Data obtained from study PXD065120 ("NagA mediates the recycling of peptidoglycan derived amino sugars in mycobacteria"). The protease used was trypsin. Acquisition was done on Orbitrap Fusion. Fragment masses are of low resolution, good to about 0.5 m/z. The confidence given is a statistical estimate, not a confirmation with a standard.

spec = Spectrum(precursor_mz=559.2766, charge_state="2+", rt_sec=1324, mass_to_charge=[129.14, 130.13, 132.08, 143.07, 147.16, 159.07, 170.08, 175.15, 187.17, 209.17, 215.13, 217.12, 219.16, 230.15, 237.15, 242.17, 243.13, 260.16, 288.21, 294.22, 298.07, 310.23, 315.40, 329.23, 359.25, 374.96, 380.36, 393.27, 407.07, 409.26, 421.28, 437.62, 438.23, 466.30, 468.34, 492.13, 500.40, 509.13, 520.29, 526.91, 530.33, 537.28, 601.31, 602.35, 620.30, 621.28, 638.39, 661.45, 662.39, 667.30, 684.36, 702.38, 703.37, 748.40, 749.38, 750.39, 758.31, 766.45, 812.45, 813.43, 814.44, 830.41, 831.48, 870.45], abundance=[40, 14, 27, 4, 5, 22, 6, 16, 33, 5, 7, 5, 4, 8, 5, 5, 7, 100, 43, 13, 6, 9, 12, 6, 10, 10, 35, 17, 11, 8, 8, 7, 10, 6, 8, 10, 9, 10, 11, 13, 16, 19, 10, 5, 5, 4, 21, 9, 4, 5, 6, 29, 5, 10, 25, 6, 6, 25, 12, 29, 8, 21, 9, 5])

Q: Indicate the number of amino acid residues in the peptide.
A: Residue count: 9.

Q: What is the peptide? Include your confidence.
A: TWQTAHVM(ox)K (0.99)

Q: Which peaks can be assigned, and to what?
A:
147.16  y1
294.22  y2
393.27  y3
530.33  y4
601.31  y5
702.38  y6
830.41  y7
288.21  b2
129.14  y1-H2O
684.36  y6-H2O
812.45  y7-H2O
813.43  y7-NH3
260.16  a2
159.07  immonium W
602.35  y5 iso1
703.37  y6 iso1
814.44  y7-NH3 iso1
831.48  y7 iso1

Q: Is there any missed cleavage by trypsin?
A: None were missed.

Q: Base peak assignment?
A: Ion: a2. m/z: 260.16. Corresponds to the first 2 residues (TW), charge 1+, minus CO.

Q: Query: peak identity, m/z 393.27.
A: Ion y3 is the peak at m/z 393.27: the last 3 residues (VMK), charge 1+.

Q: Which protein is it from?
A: Urease subunit alpha (ureC, A0QYE0), residues 381 to 389.